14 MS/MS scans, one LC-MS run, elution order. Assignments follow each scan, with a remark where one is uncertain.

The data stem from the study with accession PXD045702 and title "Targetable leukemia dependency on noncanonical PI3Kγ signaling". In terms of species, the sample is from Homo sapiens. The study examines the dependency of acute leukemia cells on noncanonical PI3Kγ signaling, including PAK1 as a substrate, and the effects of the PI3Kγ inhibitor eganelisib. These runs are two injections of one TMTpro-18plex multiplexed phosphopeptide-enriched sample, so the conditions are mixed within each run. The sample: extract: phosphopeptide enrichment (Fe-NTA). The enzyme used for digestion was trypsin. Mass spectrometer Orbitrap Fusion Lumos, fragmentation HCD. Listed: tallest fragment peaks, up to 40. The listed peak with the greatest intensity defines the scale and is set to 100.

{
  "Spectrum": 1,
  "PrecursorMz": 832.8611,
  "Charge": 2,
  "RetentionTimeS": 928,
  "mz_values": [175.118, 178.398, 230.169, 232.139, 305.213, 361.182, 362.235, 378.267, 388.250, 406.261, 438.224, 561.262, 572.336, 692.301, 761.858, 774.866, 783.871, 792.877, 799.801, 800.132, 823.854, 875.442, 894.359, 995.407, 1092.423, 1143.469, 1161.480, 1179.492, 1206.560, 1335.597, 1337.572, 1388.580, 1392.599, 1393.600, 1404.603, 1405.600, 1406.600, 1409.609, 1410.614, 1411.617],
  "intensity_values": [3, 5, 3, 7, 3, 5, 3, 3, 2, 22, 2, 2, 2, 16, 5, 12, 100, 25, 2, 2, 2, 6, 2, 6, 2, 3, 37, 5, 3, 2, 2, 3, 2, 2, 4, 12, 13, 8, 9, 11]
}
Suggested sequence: (tmtpro)-TPS(ph)TSDMAEEGR
How sure: high, 85%
Not ruled out: (tmtpro)-T(ph)PSTSDMAEEGR (very low, 10%)
Interpreted peaks for the leading candidate:
| m/z | ion |
|---|---|
| 175.118 | y1 |
| 232.139 | y2 |
| 361.182 | y3 |
| 561.262 | y5 |
| 692.301 | y6 |
| 894.359 | y8 |
| 995.407 | y9 |
| 406.261 | b1 |
| 1161.480 | y11-H3PO4 |
| 572.336 | b3-H3PO4 |
| 875.442 | b6-H3PO4 |
| 1206.560 | b9-H3PO4 |
| 1335.597 | b10-H3PO4 |
| 378.267 | a1 |
| 783.871 | parent-H3PO4²⁺ |
| 823.854 | parent-H2O²⁺ |
| 305.213 | tag ion |

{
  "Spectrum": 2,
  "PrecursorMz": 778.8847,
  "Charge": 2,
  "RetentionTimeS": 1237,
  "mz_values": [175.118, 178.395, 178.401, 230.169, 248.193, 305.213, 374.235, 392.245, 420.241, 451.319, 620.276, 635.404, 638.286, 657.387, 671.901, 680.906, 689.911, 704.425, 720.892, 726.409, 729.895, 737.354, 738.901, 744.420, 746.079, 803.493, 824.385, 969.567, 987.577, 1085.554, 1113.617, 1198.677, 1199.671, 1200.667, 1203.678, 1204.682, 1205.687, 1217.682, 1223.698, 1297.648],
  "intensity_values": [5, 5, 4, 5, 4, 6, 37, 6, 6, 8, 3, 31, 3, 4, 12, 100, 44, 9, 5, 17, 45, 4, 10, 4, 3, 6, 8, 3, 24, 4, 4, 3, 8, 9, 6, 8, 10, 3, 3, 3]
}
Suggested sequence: (tmtpro)-S(ph)PSVS(ph)PSK(tmtpro)
How sure: very high, 98%
Interpreted peaks:
| m/z | ion |
|---|---|
| 451.319 | y1 |
| 635.404 | y3 |
| 1085.554 | y7 |
| 704.425 | y4-H3PO4 |
| 803.493 | y5-H3PO4 |
| 987.577 | y7-H3PO4 |
| 638.286 | b3-H2O |
| 657.387 | b4-H3PO4 |
| 737.354 | b4-H2O |
| 824.385 | b5-H3PO4 |
| 729.895 | parent-H3PO4²⁺ |
| 305.213 | tag ion |

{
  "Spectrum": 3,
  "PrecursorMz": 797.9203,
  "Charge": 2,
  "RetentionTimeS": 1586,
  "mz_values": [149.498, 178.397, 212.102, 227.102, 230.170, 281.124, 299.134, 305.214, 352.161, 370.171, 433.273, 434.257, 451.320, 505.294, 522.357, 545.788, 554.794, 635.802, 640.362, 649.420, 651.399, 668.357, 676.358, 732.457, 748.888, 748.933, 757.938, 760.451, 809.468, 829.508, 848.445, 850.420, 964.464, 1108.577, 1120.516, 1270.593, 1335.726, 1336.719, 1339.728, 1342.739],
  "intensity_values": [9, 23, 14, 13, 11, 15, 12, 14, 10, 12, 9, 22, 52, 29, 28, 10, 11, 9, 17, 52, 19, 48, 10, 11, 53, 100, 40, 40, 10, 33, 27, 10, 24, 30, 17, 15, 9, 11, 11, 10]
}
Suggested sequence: (tmtpro)-EAYPT(ph)PTK(tmtpro)
How sure: very high, 99%
Interpreted peaks:
| m/z | ion |
|---|---|
| 451.320 | y1 |
| 649.420 | y3 |
| 434.257 | b1 |
| 505.294 | b2 |
| 668.357 | b3 |
| 732.457 | y4-H3PO4 |
| 829.508 | y5-H3PO4 |
| 848.445 | b5-H3PO4 |
| 640.362 | a3 |
| 748.933 | parent-H3PO4²⁺ |
| 305.214 | tag ion |

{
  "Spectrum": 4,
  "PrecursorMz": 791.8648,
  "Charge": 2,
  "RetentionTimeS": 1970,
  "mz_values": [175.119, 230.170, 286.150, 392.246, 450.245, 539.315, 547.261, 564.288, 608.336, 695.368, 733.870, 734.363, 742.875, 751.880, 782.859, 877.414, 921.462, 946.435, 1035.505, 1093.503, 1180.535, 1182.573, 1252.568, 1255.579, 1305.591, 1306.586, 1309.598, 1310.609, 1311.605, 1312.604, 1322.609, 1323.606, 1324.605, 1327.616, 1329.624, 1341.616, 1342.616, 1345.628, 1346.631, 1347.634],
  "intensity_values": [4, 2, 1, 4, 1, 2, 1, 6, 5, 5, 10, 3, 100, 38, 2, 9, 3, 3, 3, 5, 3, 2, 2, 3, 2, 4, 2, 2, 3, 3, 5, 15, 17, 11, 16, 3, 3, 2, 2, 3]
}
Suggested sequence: (tmtpro)-SFS(ph)SPENFQR
How sure: very high, 98%
Interpreted peaks:
| m/z | ion |
|---|---|
| 175.119 | y1 |
| 450.245 | y3 |
| 564.288 | y4 |
| 877.414 | y7 |
| 392.246 | b1 |
| 539.315 | b2 |
| 286.150 | y2-NH3 |
| 547.261 | y4-NH3 |
| 946.435 | y8-H3PO4 |
| 1093.503 | y9-H3PO4 |
| 608.336 | b3-H3PO4 |
| 695.368 | b4-H3PO4 |
| 921.462 | b6-H3PO4 |
| 1035.505 | b7-H3PO4 |
| 1182.573 | b8-H3PO4 |
| 742.875 | parent-H3PO4²⁺ |
| 782.859 | parent-H2O²⁺ |

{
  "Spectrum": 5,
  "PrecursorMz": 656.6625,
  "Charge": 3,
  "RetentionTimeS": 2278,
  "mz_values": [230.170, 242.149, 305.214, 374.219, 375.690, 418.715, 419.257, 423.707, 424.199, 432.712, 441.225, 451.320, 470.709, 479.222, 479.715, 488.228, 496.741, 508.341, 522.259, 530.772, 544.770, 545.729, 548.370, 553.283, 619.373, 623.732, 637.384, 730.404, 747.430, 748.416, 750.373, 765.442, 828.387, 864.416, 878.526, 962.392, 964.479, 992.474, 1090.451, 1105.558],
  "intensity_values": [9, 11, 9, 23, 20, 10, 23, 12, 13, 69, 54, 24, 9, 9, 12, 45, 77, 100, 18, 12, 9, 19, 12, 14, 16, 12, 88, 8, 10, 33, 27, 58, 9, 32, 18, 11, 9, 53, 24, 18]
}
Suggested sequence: (tmtpro)-NFS(ph)DNQLQEGK(tmtpro)
How sure: very high, 99%
Interpreted peaks:
| m/z | ion |
|---|---|
| 451.320 | y1 |
| 508.341 | y2 |
| 637.384 | y3 |
| 765.442 | y4 |
| 878.526 | y5 |
| 419.257 | b1 |
| 962.392 | b5 |
| 1090.451 | b6 |
| 619.373 | y3-H2O |
| 747.430 | y4-H2O |
| 748.416 | y4-NH3 |
| 374.219 | y4-H2O²⁺ |
| 750.373 | b4-H3PO4 |
| 864.416 | b5-H3PO4 |
| 992.474 | b6-H3PO4 |
| 1105.558 | b7-H3PO4 |
| 242.149 | int QL |
| 305.214 | tag ion |

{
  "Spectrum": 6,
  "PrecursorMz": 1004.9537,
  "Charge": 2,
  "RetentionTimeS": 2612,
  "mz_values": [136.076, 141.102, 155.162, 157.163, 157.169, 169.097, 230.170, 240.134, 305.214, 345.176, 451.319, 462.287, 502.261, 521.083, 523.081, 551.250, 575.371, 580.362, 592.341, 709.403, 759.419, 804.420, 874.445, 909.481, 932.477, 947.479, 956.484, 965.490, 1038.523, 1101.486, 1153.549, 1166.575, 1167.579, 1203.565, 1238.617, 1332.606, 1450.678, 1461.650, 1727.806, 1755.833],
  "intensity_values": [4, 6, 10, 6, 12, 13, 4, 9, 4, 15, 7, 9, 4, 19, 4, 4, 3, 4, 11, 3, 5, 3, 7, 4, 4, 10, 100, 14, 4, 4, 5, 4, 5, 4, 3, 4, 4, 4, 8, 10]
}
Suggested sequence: (tmtpro)-AS(ph)FPDQAYANSQPAAS
How sure: high, 90%
Interpreted peaks:
| m/z | ion |
|---|---|
| 345.176 | y4 |
| 1101.486 | b7 |
| 592.341 | b3-H3PO4 |
| 804.420 | b5-H3PO4 |
| 932.477 | b6-H3PO4 |
| 1166.575 | b8-H3PO4 |
| 136.076 | immonium Y |
| 305.214 | tag ion |
| 1167.579 | b8-H3PO4 isotope |

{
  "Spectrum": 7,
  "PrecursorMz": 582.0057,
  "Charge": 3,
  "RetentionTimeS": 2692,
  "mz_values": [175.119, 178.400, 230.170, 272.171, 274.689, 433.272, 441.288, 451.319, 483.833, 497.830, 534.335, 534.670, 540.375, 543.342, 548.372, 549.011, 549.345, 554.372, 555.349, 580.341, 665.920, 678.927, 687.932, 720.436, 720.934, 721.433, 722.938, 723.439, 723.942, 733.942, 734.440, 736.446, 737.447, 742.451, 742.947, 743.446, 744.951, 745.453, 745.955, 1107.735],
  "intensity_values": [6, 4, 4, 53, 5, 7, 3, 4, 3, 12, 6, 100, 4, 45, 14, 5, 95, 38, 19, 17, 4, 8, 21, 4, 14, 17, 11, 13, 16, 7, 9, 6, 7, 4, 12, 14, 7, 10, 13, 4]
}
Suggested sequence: (tmtpro)-K(tmtpro)GSLLPTS(ph)PR
How sure: high, 95%
Interpreted peaks:
| m/z | ion |
|---|---|
| 175.119 | y1 |
| 272.171 | y2 |
| 441.288 | b3²⁺ |
| 497.830 | b4²⁺ |
| 1107.735 | b5 |
| 554.372 | b5²⁺ |
| 687.932 | b8-H3PO4²⁺ |
| 549.345 | parent-H3PO4³⁺ |

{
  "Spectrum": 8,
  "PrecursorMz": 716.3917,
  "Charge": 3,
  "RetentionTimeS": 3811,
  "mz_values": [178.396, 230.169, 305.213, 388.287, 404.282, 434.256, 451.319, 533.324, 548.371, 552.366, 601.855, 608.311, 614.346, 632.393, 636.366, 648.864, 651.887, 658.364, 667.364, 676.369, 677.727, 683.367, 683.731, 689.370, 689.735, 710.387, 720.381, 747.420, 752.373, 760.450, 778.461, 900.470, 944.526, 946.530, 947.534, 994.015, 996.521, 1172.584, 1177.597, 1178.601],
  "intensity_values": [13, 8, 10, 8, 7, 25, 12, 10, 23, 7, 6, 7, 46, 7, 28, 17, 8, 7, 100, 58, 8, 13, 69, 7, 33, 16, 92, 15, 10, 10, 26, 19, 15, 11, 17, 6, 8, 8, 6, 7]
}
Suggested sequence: (tmtpro)-VLDDVSIRS(ph)PETK(tmtpro)
How sure: very high, 98%
Interpreted peaks:
| m/z | ion |
|---|---|
| 451.319 | y1 |
| 552.366 | y2 |
| 778.461 | y4 |
| 404.282 | b1 |
| 632.393 | b3 |
| 747.420 | b4 |
| 601.855 | b8²⁺ |
| 760.450 | y4-H2O |
| 651.887 | y9-H3PO4²⁺ |
| 636.366 | b9-H3PO4²⁺ |
| 683.731 | parent-H3PO4³⁺ |
| 710.387 | parent-H2O³⁺ |
| 305.213 | tag ion |

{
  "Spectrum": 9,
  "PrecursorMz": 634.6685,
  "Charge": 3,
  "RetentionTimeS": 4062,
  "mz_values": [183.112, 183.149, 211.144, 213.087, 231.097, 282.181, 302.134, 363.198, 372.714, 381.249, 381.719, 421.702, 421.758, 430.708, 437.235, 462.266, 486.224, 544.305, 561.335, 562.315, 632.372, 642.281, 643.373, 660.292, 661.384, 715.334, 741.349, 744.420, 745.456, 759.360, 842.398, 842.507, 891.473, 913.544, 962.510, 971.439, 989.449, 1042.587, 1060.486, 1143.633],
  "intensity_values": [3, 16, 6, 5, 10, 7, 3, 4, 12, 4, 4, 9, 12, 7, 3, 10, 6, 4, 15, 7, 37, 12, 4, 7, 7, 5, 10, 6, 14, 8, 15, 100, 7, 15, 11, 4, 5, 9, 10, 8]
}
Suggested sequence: (tmtpro)-S(ph)STVTEAPIAVVTSR
How sure: low, 60%
Not ruled out: (tmtpro)-SS(ph)TVTEAPIAVVTSR (very low, 35%)
Interpreted peaks for the leading candidate:
| m/z | ion |
|---|---|
| 363.198 | y3 |
| 462.266 | y4 |
| 561.335 | y5 |
| 632.372 | y6 |
| 745.456 | y7 |
| 842.507 | y8 |
| 421.758 | y8²⁺ |
| 913.544 | y9 |
| 1042.587 | y10 |
| 1143.633 | y11 |
| 660.292 | b3 |
| 759.360 | b4 |
| 989.449 | b6 |
| 1060.486 | b7 |
| 544.305 | y5-NH3 |
| 562.315 | b3-H3PO4 |
| 642.281 | b3-H2O |
| 661.384 | b4-H3PO4 |
| 741.349 | b4-H2O |
| 842.398 | b5-H2O |
| 891.473 | b6-H3PO4 |
| 971.439 | b6-H2O |
| 962.510 | b7-H3PO4 |
| 183.149 | int PI-CO |
| 211.144 | int PI |
| 213.087 | int TE-H2O |
| 231.097 | int TE |
| 282.181 | int API |
| 302.134 | int TEA |
| 381.249 | int PIAV |

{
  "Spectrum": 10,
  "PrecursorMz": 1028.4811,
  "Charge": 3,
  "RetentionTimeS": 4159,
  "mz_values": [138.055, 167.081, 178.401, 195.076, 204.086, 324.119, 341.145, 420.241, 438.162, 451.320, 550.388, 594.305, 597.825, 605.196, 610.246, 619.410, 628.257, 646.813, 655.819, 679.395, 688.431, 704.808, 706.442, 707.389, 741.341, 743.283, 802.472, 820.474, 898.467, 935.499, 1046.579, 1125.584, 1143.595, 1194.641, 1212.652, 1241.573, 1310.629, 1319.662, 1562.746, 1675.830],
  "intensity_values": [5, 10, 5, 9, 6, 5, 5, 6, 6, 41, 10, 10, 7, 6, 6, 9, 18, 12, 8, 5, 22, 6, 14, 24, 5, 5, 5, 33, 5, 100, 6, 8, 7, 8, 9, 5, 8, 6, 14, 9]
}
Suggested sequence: (tmtpro)-DSSIIDPGTEQDLPS(ph)PENSS(ph)VK(tmtpro)
How sure: high, 85%
Not ruled out: (tmtpro)-DSSIIDPGTEQDLPS(ph)PENS(ph)SVK(tmtpro) (very low, 15%)
Interpreted peaks for the leading candidate:
| m/z | ion |
|---|---|
| 451.320 | y1 |
| 550.388 | y2 |
| 704.808 | y9²⁺ |
| 420.241 | b1 |
| 594.305 | b3 |
| 707.389 | b4 |
| 820.474 | b5 |
| 935.499 | b6 |
| 1319.662 | b10 |
| 1562.746 | b12 |
| 1675.830 | b13 |
| 619.410 | y3-H3PO4 |
| 706.442 | y4-H3PO4 |
| 1046.579 | y7-H3PO4 |
| 1310.629 | y9-H3PO4 |
| 655.819 | y9-H3PO4²⁺ |
| 679.395 | a4 |
| 341.145 | int PEN |
| 605.196 | int PS(ph)PEN |
| 628.257 | int PGTEQD |

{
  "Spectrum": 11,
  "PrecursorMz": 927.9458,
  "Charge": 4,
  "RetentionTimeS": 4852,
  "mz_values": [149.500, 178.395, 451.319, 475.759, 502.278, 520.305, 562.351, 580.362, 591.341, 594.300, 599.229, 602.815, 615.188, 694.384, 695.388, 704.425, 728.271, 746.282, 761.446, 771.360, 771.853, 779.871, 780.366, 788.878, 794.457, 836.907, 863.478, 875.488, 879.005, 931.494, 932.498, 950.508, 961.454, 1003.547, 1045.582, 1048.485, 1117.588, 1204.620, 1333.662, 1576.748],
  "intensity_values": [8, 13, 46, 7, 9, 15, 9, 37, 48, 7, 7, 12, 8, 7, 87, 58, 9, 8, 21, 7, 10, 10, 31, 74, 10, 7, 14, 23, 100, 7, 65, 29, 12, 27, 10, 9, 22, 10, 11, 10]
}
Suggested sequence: (tmtpro)-SQALGNQNSENEILLEGDDDTLSS(ph)VDEK(tmtpro)
How sure: very high, 98%
Interpreted peaks:
| m/z | ion |
|---|---|
| 451.319 | y1 |
| 580.362 | y2 |
| 695.388 | y3 |
| 794.457 | y4 |
| 961.454 | y5 |
| 1048.485 | y6 |
| 780.366 | y25⁴⁺ |
| 520.305 | b2 |
| 591.341 | b3 |
| 704.425 | b4 |
| 761.446 | b5 |
| 875.488 | b6 |
| 1003.547 | b7 |
| 1117.588 | b8 |
| 1204.620 | b9 |
| 1333.662 | b10 |
| 1576.748 | b12 |
| 562.351 | y2-H2O |
| 863.478 | y5-H3PO4 |
| 950.508 | y6-H3PO4 |
| 475.759 | y6-H3PO4²⁺ |

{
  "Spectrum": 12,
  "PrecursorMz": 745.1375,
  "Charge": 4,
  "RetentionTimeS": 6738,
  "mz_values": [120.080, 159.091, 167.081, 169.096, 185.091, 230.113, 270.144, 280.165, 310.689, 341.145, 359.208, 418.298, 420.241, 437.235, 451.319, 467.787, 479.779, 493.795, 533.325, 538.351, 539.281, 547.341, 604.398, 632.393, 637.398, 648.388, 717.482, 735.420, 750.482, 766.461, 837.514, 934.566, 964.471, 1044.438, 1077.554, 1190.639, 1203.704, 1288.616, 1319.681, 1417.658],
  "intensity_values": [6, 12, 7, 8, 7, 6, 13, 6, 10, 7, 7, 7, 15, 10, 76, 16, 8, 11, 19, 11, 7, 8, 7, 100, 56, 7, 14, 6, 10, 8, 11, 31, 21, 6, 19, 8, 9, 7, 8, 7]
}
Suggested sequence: (tmtpro)-IETS(ph)C(cam)SLLEQTQPATPSLWK(tmtpro)
How sure: moderate, 75%
Not ruled out: (tmtpro)-IETSC(cam)S(ph)LLEQTQPATPSLWK(tmtpro) (very low, 20%)
Interpreted peaks for the leading candidate:
| m/z | ion |
|---|---|
| 451.319 | y1 |
| 637.398 | y2 |
| 750.482 | y3 |
| 837.514 | y4 |
| 934.566 | y5 |
| 467.787 | y5²⁺ |
| 1203.704 | y8 |
| 418.298 | b1 |
| 547.341 | b2 |
| 648.388 | b3 |
| 1288.616 | b8 |
| 1417.658 | b9 |
| 310.689 | y2-NH3²⁺ |
| 964.471 | b6-H3PO4 |
| 1044.438 | b6-H2O |
| 1077.554 | b7-H3PO4 |
| 1190.639 | b8-H3PO4 |
| 1319.681 | b9-H3PO4 |
| 167.081 | int PS-H2O |
| 169.096 | int PA |
| 185.091 | int PS |
| 230.113 | int QT |
| 270.144 | int PAT |
| 159.091 | immonium W |

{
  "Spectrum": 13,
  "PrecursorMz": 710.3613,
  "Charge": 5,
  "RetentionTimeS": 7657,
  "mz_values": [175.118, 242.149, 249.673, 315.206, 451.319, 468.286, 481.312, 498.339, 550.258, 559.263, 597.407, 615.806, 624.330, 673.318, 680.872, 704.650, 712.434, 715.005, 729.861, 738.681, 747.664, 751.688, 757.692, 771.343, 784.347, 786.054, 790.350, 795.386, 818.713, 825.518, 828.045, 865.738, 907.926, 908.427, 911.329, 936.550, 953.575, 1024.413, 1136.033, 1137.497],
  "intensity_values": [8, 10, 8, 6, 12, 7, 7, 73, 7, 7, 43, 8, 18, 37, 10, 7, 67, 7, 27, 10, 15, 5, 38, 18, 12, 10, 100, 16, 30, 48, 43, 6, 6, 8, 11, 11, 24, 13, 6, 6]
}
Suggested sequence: (tmtpro)-RVS(ph)SSSELDLPSGDHC(cam)EAGLLQLDVPLLR
How sure: low, 60%
Not ruled out: (tmtpro)-RVSS(ph)SSELDLPSGDHC(cam)EAGLLQLDVPLLR (very low, 15%); (tmtpro)-RVSSS(ph)SELDLPSGDHC(cam)EAGLLQLDVPLLR (very low, 15%); (tmtpro)-RVSSSS(ph)ELDLPSGDHC(cam)EAGLLQLDVPLLR (very low, 10%)
Interpreted peaks for the leading candidate:
| m/z | ion |
|---|---|
| 175.118 | y1 |
| 498.339 | y4 |
| 249.673 | y4²⁺ |
| 597.407 | y5 |
| 712.434 | y6 |
| 825.518 | y7 |
| 953.575 | y8 |
| 559.263 | b7²⁺ |
| 615.806 | b8²⁺ |
| 673.318 | b9²⁺ |
| 729.861 | b10²⁺ |
| 907.926 | b14²⁺ |
| 704.650 | b16³⁺ |
| 747.664 | b17³⁺ |
| 771.343 | b18³⁺ |
| 790.350 | b19³⁺ |
| 828.045 | b20³⁺ |
| 865.738 | b21³⁺ |
| 908.427 | b22³⁺ |
| 481.312 | y4-NH3 |
| 936.550 | y8-NH3 |
| 468.286 | y8-H2O²⁺ |
| 315.206 | b3-H3PO4²⁺ |
| 550.258 | b7-H2O²⁺ |
| 624.330 | b9-H3PO4²⁺ |
| 680.872 | b10-H3PO4²⁺ |
| 1136.033 | b19-H3PO4²⁺ |
| 242.149 | int LQ |

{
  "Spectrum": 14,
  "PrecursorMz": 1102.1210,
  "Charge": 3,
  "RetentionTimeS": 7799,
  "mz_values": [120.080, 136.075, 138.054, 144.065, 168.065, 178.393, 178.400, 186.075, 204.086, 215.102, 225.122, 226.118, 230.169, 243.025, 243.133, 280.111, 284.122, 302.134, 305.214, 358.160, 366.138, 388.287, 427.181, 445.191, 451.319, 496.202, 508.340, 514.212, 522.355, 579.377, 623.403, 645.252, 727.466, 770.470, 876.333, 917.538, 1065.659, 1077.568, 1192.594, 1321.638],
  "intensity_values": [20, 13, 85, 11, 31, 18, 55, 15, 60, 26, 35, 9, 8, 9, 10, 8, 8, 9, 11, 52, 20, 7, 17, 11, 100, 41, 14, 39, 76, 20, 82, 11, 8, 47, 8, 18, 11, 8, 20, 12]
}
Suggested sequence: (ac)-TVDSSMSS(ph)GYC(cam)SLDEELEDC(cam)FFTAK(tmtpro)
How sure: very low, 30%
Not ruled out: (ac)-TVDSS(ph)MSSGYC(cam)SLDEELEDC(cam)FFTAK(tmtpro) (very low, 25%); (ac)-TVDSSMSSGYC(cam)S(ph)LDEELEDC(cam)FFTAK(tmtpro) (very low, 20%); (ac)-TVDSSMS(ph)SGYC(cam)SLDEELEDC(cam)FFTAK(tmtpro) (very low, 15%)
Interpreted peaks for the leading candidate:
| m/z | ion |
|---|---|
| 451.319 | y1 |
| 522.355 | y2 |
| 623.403 | y3 |
| 770.470 | y4 |
| 917.538 | y5 |
| 1077.568 | y6 |
| 1192.594 | y7 |
| 1321.638 | y8 |
| 144.065 | b1 |
| 243.133 | b2 |
| 358.160 | b3 |
| 445.191 | b4 |
| 225.122 | b2-H2O |
| 427.181 | b4-H2O |
| 514.212 | b5-H2O |
| 645.252 | b6-H2O |
| 876.333 | b9-H3PO4 |
| 215.102 | int VD |
| 284.122 | int VDS-H2O |
| 302.134 | int VDS |
| 120.080 | immonium F |
| 136.075 | immonium Y |
| 305.214 | tag ion |